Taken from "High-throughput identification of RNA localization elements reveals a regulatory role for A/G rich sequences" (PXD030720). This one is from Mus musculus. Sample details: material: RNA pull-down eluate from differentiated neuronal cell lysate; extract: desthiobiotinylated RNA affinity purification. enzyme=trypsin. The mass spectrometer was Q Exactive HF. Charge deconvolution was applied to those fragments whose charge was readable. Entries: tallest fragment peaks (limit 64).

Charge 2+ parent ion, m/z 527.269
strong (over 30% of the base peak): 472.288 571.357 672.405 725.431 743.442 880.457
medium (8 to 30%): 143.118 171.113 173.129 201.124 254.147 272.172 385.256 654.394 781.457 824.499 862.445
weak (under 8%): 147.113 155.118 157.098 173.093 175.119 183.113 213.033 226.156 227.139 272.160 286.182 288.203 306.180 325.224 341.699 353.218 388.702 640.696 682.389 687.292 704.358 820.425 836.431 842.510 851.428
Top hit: FMM[Oxidation]RSPIR
Certainty: 0.50
Close rivals: FM[Oxidation]MRSPIR (0.45)
Neutral mass: 1052.523 Da
Assignments under the best match: y1 175.12, y2 288.20, y5-NH3 2+ 306.18, y3 385.26, y4 472.29